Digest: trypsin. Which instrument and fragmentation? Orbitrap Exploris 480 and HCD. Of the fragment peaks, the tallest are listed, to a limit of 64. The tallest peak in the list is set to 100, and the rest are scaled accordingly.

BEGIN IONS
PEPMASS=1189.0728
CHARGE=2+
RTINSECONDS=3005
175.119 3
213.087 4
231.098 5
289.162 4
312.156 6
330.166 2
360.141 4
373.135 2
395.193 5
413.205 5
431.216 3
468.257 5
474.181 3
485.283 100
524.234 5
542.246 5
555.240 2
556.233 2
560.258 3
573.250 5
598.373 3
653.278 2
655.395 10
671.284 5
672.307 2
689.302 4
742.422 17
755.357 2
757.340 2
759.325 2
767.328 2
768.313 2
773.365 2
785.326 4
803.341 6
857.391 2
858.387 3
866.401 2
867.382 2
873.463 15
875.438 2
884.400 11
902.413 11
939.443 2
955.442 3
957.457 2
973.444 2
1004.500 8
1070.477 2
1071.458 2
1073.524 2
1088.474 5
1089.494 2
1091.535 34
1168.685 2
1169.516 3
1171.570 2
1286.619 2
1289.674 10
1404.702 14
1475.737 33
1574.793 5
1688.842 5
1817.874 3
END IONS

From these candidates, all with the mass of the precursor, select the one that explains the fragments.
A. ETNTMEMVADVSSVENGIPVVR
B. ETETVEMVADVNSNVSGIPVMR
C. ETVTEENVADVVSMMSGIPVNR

Option C. Count of matched b and y ions: 2 for A, 7 for B and 25 for C.

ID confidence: near certain
Annotated peaks: {"y(4)": 485.283, "y(10)": 1091.535, "y(14)": 1475.737, "y(7)": 742.422, "y(8)": 873.463, "y(13)": 1404.702, "b(8)": 902.413, "b(8)-H2O": 884.400, "y(6)": 655.395, "y(12)": 1289.674, "y(9)": 1004.500, "b(7)": 803.341, "b(3)-H2O": 312.156, "b(5)-H2O": 542.246, "b(4)-H2O": 413.205, "y(4)-NH3": 468.257, "b(10)": 1088.474, "b(6)-H2O": 671.284, "y(15)": 1574.793, "b(2)": 231.098, "y(16)": 1688.842, "y(2)": 289.162, "b(7)-H2O": 785.326, "internal TEE": 360.141, "b(2)-H2O": 213.087, "b(6)": 689.302, "y(1)": 175.119, "b(5)": 560.258, "y(5)": 598.373, "y(17)": 1817.874, "internal TEEN": 474.181, "b(4)": 431.216, "b(9)-H2O": 955.442, "b(3)": 330.166, "b(12)": 1286.619, "b(9)": 973.444, "b(10)-H2O": 1070.477, "b(10)-NH3": 1071.458, "y(10)-H2O": 1073.524, "internal EEN": 373.135}